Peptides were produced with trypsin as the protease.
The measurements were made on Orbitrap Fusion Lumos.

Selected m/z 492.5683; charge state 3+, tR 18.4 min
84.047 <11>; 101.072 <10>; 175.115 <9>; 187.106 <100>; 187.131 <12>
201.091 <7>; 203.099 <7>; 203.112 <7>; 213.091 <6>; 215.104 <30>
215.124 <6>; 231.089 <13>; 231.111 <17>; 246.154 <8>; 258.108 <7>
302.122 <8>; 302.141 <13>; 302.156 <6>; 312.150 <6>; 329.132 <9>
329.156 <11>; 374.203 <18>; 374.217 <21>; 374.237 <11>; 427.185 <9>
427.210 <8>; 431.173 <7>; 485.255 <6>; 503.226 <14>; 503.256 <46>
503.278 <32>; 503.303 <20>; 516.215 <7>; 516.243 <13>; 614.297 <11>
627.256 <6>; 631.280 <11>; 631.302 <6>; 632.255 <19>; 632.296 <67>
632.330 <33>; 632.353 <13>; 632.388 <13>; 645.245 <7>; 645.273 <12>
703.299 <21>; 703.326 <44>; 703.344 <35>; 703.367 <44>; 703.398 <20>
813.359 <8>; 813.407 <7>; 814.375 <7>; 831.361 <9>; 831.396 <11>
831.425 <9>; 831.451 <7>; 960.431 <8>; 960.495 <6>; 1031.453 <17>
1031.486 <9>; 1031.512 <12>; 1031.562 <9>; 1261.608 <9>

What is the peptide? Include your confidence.
DVTEAEQAEEQAR (almost certain, 99%)

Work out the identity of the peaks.
187.11 a2, 632.30 y5, 503.26 y4, 703.34 y6, 215.10 b2, 374.22 y3, 516.24 b5, 645.27 b6, 831.40 y7, 614.30 y5-H2O, 84.05 Imm-E-H2O, 631.28 y11²⁺, 101.07 Imm-Q, 427.19 b4-H2O, 1031.49 y9, 1261.61 y11, 175.12 y1, 246.15 y2, 960.43 y8, 201.09 int. EA, 431.17 int. TEAE, 814.38 y7-NH3, 258.11 int. EQ, 813.41 y7-H2O, 485.26 y4-H2O, 627.26 b6-H2O

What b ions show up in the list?
b2, b5 and b6.